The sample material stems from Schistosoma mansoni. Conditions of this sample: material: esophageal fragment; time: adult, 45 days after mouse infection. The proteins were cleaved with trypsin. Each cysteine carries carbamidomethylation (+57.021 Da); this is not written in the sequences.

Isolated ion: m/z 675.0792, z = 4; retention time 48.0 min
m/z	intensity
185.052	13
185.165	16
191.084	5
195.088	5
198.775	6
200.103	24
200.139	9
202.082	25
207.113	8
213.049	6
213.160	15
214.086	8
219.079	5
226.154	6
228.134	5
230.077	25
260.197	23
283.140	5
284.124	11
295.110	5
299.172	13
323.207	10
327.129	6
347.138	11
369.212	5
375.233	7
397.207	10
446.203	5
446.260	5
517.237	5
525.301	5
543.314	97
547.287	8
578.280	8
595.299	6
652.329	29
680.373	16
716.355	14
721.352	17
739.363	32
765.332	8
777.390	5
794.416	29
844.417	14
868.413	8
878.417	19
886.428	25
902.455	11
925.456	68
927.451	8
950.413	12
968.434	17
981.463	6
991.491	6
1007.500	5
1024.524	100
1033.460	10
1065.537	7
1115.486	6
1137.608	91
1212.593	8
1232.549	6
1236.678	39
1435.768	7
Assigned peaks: 1024.524 y9 | 543.314 y5 | 1137.608 y10 | 925.456 y8 | 1236.678 y11 | 794.416 y7 | 652.329 int. PPKEAE | 230.077 b2 | 202.082 a2 | 200.103 int. AQ | 260.197 y2 | 878.417 b16-NH3++ | 968.434 b9 | 185.165 int. VI-CO | 680.373 y6 | 213.160 int. VI | 299.172 int. AQV | 950.413 b9-H2O | 284.124 int. PGE | 347.138 int. M[Oxidation]AQ | 323.207 int. PPK | 397.207 int. PGEI | 200.139 int. QV-CO | 1435.768 y13 | 327.129 b3 | 226.154 int. PK | 213.049 b2-NH3 | 228.134 int. QV | 219.079 int. M[Oxidation]A | 525.301 y5-H2O | 446.260 y4 | 1007.500 y9-NH3 | 446.203 int. M[Oxidation]AQV | 191.084 int. M[Oxidation]A-CO | 295.110 int. FM[Oxidation] | 777.390 y7-NH3
Peptide candidates:
* NDPPKEAESFM[Oxidation]AQVIVMNHPGEIK: near certain
Mods: oxidation on M11
Calculated mass: 2696.2938 Da
Explained intensity: 75%
Backbone bonds with an ion: 13 of 23
Species: Schistosoma mansoni
Neutral mass: 2696.288 Da